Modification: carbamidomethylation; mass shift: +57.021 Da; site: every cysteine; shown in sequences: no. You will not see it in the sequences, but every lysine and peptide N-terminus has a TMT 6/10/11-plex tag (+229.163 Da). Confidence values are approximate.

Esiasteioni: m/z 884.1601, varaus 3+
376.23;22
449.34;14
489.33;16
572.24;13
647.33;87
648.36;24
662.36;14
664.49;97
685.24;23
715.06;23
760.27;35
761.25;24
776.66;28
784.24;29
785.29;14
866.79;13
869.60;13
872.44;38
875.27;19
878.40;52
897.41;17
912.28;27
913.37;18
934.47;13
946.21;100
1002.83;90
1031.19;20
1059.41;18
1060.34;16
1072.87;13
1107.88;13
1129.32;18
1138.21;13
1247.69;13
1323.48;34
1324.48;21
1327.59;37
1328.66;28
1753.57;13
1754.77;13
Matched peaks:
376.23 → y1 +K
489.33 → y2 +L
647.33 → y4 +GT
760.27 → y5 +L
897.41 → y6 +H
449.34 → y6++
1327.59 → y10
664.49 → y10++
715.06 → y11++ +T
869.60 → y13++ +FY
934.47 → y14++ +Q
685.24 → b4
912.28 → b6 +VQ
1059.41 → b7 +F
1323.48 → b9 +YT
662.36 → b9++
1753.57 → b13
946.21 → b14++ +H
1002.83 → b15++ +L
1138.21 → b18++ +GTL
572.24 → b3 or y3-H2O
784.24 → b5 or b11++
1031.19 → b16++ or y16-H2O++
1072.87 → b17-NH3++ or b17-H2O++
1129.32 → b18-H2O++ or b18-NH3++
878.40 → precursor-H2O+++
648.36 → y4 iso1
913.37 → b6 iso1
1324.48 → b9 iso1
1328.66 → y10 iso1
1754.77 → b13 iso1
Match: DINIVQFYTPFGEHLGTLK
Confidence in the match: confident, 99%
Modified residues: only the fixed ones | Formula: C119[13C]8H194N26[15N]2O33 | Theoretical neutral mass: 2649.4572 Da | Mass error: +0.5 ppm | Precursor neutral mass: 2649.458 Da

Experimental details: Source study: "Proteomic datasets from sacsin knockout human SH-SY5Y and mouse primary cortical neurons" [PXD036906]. Sample species: Mus musculus. Protease: trypsin. Method used for fragmentation: CID. Expect fragment mass errors of up to 0.5 m/z.